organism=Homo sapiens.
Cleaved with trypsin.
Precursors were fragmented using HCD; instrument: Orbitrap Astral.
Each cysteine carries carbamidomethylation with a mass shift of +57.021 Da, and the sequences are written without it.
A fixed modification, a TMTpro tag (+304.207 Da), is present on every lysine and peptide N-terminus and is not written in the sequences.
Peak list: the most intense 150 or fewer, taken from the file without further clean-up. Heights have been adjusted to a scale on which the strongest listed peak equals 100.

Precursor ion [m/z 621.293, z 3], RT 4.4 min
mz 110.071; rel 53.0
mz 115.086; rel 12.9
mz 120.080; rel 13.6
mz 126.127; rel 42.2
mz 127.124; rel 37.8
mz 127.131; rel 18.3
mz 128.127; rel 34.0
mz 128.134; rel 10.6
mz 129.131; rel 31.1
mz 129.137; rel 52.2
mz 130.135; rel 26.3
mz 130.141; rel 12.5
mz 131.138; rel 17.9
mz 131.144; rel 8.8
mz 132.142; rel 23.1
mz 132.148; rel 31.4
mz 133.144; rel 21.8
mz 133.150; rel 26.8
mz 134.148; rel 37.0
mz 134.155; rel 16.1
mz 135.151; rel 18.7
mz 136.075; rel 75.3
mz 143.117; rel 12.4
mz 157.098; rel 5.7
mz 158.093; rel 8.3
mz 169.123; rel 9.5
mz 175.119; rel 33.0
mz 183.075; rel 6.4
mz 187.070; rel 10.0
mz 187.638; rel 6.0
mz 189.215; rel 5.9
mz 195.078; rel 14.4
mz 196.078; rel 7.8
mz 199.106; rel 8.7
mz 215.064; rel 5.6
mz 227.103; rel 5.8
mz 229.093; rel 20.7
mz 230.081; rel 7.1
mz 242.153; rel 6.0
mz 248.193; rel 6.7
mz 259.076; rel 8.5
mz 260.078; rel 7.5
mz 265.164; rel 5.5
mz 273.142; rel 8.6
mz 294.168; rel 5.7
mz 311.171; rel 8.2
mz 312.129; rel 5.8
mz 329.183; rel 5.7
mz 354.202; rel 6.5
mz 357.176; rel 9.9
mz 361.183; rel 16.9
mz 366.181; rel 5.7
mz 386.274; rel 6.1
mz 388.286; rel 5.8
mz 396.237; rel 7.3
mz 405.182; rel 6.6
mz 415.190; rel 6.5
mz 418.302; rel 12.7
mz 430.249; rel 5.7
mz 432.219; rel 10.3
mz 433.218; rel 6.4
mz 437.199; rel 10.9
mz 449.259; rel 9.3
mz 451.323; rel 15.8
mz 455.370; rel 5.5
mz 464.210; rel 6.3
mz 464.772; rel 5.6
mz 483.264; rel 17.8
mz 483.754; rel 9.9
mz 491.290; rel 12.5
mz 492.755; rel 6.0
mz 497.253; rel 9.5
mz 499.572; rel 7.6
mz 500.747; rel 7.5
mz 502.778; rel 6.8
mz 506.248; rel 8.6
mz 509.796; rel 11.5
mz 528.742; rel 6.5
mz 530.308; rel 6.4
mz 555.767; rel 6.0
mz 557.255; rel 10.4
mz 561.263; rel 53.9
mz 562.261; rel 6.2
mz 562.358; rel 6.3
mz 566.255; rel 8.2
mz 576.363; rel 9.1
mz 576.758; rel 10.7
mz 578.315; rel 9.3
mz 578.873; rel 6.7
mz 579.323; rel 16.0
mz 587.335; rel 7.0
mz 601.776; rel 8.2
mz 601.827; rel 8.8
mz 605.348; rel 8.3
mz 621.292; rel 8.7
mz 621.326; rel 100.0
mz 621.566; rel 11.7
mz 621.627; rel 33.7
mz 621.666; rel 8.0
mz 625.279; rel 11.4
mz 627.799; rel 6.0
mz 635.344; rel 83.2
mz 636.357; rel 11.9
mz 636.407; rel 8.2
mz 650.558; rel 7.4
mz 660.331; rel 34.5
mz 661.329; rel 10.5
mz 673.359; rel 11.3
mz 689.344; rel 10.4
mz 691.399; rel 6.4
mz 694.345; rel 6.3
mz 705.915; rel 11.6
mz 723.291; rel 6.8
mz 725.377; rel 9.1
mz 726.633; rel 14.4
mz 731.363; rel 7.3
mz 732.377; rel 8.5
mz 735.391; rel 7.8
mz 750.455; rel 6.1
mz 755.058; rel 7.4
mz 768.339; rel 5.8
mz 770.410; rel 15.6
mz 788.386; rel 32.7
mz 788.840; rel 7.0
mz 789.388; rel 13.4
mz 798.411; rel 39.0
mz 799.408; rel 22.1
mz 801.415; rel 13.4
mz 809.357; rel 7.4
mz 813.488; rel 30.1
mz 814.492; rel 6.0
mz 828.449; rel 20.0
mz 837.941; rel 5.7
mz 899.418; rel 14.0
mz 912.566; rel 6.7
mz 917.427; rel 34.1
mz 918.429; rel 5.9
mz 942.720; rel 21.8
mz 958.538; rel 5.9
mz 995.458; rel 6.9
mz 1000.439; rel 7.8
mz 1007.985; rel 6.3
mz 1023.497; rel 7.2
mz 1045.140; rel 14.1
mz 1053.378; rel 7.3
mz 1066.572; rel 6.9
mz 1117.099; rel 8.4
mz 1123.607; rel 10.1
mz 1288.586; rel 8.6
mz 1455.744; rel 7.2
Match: WSGYM[+15.9949]EGAVEAGER [0.99]
Mods: oxidation on M5
Elemental formula: C74[13C]7H121N19[15N]2O27S
Matched intensity: 48%
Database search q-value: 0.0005
Observed mass: 1860.857 Da
Ions assigned:
126.127 → reporter ion
127.124 → reporter ion
127.131 → reporter ion
128.127 → reporter ion
128.134 → reporter ion
129.131 → reporter ion
129.137 → reporter ion
130.135 → reporter ion
130.141 → reporter ion
131.138 → reporter ion
131.144 → reporter ion
132.142 → reporter ion
132.148 → reporter ion
133.144 → reporter ion
133.150 → reporter ion
134.148 → reporter ion
134.155 → reporter ion
135.151 → reporter ion
136.075 → imm Y
158.093 → y1-NH3
175.119 → y1
357.176 → y7-H2O++
361.183 → y3
366.181 → y7++
415.190 → y4-NH3
432.219 → y4
491.290 → b1
561.263 → y5
578.315 → b2
621.292 → parent+++
635.344 → b3
660.331 → y6
661.329 → y6 isotope
731.363 → y7
770.410 → a4
788.386 → y8
789.388 → y8 isotope
798.411 → b4
799.408 → b4 isotope
899.418 → y9-H2O
917.427 → y9
918.429 → y9 isotope